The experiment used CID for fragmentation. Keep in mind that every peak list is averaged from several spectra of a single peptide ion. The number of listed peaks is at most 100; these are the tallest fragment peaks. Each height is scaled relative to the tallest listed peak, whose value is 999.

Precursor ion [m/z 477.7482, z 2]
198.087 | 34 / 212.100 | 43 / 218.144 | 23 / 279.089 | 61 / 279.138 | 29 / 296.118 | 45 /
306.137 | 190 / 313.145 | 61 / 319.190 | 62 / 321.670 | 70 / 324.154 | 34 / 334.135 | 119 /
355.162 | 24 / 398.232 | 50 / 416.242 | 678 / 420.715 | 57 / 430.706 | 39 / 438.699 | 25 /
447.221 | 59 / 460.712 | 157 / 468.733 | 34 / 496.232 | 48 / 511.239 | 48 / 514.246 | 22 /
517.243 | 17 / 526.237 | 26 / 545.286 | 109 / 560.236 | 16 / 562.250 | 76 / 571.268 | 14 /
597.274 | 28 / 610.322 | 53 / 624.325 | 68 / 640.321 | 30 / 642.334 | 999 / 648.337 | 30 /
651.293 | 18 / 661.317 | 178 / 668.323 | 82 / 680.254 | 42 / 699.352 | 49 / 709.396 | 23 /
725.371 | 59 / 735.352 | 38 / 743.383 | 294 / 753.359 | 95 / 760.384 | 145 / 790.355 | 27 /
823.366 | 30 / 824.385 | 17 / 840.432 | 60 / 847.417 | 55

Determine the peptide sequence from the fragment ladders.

Precursor neutral mass is 953.482 Da (m/z 477.7482, charge state 2+).

y series, reading in from the C-terminus, initial value water plus a proton (19.018):
y2 218.144: +199.126 = possibly A + K (order not shown)
y3 319.190: +101.046 = T
y4 416.242: +97.052 = P
y5 545.286: +129.044 = E
y6 642.334: +97.048 = P
y7 743.383: +101.049 = T
y8 840.432: +97.049 = P
What remains between the final y ion and the whole peptide (MH+)? 114.06 = N

With a proton (1.007) as the starting point, the b ladder from the N-terminus reads:
b2 212.100: +211.093 = possibly N + P (order not shown)
b3 313.145: +101.045 = T

Putting the steps together: NPTPEPT[199.126]. This is not a full sequence.

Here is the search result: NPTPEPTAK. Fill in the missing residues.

199.126: AK, 199.132 by calculation
The whole peptide comes to 953.482 Da, against 953.482 measured.

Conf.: 99%
Peak annotations: 218.144 is y2 +AK, 319.190 is y3 +T, 416.242 is y4 +P, 545.286 is y5 +E, 642.334 is y6 +P, 321.670 is y6++, 743.383 is y7 +T, 840.432 is y8 +P, 420.715 is y8++, 212.100 is b2 +NP, 313.145 is b3 +T, 398.232 is y4-H2O, 624.325 is y6-H2O, 725.371 is y7-H2O, 296.118 is b3-NH3, 790.355 is b8-H2O, 468.733 is precursor-H2O++, 306.137 is int PEP-H2O, 324.154 is int PEP, 496.232 is int PEPTA